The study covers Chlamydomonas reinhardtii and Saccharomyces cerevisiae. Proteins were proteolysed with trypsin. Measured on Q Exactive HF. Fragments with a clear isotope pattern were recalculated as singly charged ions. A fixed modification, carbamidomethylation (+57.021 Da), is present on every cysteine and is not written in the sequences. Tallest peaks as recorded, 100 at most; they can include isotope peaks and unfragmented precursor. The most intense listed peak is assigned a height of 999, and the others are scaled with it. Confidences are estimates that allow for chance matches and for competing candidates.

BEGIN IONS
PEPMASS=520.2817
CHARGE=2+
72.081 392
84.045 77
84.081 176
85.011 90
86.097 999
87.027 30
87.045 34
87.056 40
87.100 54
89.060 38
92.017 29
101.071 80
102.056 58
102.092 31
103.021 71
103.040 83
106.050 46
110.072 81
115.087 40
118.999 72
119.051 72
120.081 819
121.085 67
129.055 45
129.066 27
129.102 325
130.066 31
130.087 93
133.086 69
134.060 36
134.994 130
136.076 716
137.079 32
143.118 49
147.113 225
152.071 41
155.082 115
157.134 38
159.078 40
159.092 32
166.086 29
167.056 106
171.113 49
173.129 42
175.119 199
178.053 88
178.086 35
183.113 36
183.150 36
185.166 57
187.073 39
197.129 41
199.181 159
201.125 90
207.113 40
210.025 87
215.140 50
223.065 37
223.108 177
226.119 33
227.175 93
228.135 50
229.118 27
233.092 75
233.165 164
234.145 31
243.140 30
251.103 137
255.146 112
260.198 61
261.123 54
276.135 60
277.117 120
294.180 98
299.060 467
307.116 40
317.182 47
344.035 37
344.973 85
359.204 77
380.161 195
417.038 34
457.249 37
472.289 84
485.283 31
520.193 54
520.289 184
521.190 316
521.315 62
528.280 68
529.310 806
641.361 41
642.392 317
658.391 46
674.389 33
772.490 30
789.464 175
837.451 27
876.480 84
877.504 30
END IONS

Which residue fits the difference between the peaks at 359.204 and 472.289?
The interval measures 113.085 and matches leucine or isoleucine (L/I), residue mass 113.084.

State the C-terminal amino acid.
Arginine, i.e. R.

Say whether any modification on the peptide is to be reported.
Negative.

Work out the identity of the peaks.
y1 (175.119); y3 (359.204); y4 (472.289); y5 (529.310); y6 (642.392); y7 (789.464); b2 (251.103); y2-NH3 (255.146); y4-NH3^2 (228.135); b2-H2O (233.092); b3-H2O (380.161); a2 (223.108); internal IG-CO (143.118); internal IG (171.113); internal IS-CO (173.129); internal IS-H2O (183.113); internal IS (201.125); immonium L/I (86.097); immonium F (120.081); immonium Y (136.076); immonium F iso1 (121.085); immonium Y iso1 (137.079)

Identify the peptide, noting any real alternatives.
YSFIGISPR
Conf.: 0.99
Not ruled out: none close